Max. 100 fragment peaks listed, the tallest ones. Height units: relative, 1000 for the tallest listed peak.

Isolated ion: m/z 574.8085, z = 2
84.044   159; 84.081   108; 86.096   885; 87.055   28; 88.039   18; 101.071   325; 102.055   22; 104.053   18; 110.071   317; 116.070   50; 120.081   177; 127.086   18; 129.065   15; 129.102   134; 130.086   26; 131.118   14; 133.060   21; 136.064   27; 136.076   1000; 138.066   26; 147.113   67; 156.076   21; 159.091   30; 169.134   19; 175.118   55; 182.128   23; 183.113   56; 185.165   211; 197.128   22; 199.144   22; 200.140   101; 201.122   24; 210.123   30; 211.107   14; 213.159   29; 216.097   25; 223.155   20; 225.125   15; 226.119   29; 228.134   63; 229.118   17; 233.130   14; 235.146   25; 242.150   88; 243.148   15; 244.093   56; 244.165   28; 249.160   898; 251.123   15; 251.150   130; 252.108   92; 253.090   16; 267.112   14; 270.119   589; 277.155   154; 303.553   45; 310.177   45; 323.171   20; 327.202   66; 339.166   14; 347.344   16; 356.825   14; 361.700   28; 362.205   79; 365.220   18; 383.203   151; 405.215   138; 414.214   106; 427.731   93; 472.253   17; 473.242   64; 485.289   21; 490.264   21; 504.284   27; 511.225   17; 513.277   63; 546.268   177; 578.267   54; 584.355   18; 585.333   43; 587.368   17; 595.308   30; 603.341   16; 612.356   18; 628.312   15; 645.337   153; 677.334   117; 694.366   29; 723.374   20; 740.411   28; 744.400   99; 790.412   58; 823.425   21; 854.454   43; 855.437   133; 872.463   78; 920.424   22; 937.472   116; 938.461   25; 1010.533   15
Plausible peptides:
- YIQVVYLHN | 0.99
Precursor mass error: -0.1 ppm | Backbone bonds with an ion: 7 of 8 | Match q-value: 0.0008 | Protein match: Decorin (DCN, P07585) | Taxon: Homo sapiens | Order taken from the database: Y1-I2
Fragment ions: 133.06 [y1], 270.12 [y2], 383.20 [y3], 546.27 [y4], 645.34 [y5], 323.17 [y5(2+)], 744.40 [y6], 872.46 [y7], 277.16 [b2], 405.22 [b3], 504.28 [b4], 603.34 [b5], 252.11 [y2-18], 253.09 [y2-17], 628.31 [y5-17], 855.44 [y7-17], 585.33 [b5-18], 249.16 [a2], 199.14 [internal-VV], 200.14 [internal-QV-28], 223.16 [internal-LH-28], 228.13 [internal-QV], 242.15 [internal-IQ], 251.15 [internal-LH], 327.20 [internal-QVV], 362.21 [internal-VVY], 414.21 [internal-YLH], 490.26 [internal-QVVY], 84.04 [Q-17 immonium], 86.10 [L/I immonium], 87.06 [N immonium], 101.07 [Q immonium], 110.07 [H immonium], 136.08 [Y immonium]

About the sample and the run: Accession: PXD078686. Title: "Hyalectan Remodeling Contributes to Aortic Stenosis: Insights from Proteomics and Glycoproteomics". The sample was obtained from Homo sapiens. Sample details: material: aortic valve leaflet; extract: 4 M guanidine hydrochloride extract (core matrisome), deglycosylated. Proteins were digested with trypsin. Mass spectrometer: Q Exactive HF. Fragmentation method: HCD.